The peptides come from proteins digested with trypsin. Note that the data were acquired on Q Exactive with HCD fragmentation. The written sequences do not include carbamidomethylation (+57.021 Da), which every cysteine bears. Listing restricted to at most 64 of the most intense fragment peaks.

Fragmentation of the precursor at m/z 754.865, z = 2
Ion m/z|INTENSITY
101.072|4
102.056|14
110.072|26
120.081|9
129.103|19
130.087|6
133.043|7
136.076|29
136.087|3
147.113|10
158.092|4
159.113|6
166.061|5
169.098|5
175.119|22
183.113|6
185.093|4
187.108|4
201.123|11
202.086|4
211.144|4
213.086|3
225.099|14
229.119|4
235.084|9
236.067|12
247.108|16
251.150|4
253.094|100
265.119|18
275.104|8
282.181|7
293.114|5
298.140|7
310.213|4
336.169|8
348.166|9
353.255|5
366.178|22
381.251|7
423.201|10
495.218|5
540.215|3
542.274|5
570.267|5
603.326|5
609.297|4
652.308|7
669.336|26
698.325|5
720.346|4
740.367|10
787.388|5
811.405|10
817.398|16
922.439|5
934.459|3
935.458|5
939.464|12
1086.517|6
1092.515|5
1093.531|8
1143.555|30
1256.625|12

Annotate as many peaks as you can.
{"175.119": "y1+ +R", "669.336": "y6+", "740.367": "y7+ +A", "811.405": "y8+ +A", "939.464": "y9+ +Q", "1143.555": "y11+ +GF", "1256.625": "y12+ +L", "253.094": "b2+ +DH", "366.178": "b3+ +L", "423.201": "b4+ +G", "570.267": "b5+ +F", "698.325": "b6+ +Q", "158.092": "y1-NH3+", "652.308": "y6-NH3+", "922.439": "y9-NH3+", "235.084": "b2-H2O+", "348.166": "b3-H2O+", "225.099": "a2+", "542.274": "a5+", "169.098": "internal-AP", "251.150": "internal-HL", "495.218": "internal-PGPQD", "101.072": "immonium Q", "110.072": "immonium H", "120.081": "immonium F"}

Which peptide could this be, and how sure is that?
1. DHLGFQAAPGPQDR (firm)

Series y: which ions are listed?
y1, y6, y7, y8, y9, y11 and y12.

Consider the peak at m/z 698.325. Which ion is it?
The signal at m/z 698.325 corresponds to b6+, namely the first 6 residues (DHLGFQ), charge 1+.

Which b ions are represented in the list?
b2, b3, b4, b5 and b6.